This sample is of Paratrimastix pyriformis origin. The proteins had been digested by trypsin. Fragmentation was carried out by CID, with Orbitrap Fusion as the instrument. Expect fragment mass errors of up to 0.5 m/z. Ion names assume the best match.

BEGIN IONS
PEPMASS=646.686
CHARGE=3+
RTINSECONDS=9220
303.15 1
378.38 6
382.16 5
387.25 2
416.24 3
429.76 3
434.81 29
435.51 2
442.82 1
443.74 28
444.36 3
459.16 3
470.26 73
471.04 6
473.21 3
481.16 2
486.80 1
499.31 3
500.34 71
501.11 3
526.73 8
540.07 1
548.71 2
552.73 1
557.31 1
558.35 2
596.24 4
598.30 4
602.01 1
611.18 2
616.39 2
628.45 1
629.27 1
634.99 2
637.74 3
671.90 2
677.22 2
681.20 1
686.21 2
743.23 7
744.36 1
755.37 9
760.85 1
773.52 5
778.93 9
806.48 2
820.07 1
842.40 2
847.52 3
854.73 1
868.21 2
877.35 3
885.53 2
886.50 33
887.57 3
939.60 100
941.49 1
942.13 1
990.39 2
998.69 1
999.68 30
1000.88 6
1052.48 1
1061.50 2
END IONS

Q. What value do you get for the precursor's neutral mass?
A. It is 1937.036 Da, since (m/z − 1.00728) × 3 gives that value.

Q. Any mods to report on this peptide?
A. Yes. Modification list: a TMT 6/10/11-plex tag on the N-terminus.

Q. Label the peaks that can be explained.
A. y3 +HPE at 382.16 | y5 +DV at 596.24 | y6 +F at 743.23 | y8 +PV at 939.60 | y8(2+) at 470.26 | y9(2+) +I at 526.73 | b5 at 773.52 | b6 +L at 886.50 | b6(2+) at 443.74 | b7 +I at 999.68 | b7(2+) at 500.34 | b9(2+) +PV at 598.30 | b12(2+) +FDV at 778.93 | b13(2+) +H at 847.52 | b5-H2O at 755.37 | b6-H2O(2+) at 434.81 | y6 isotope at 744.36 | b6 isotope at 887.57

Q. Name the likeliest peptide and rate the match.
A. [TMT6plex]-EVVESLIPVFDVHPE 0.99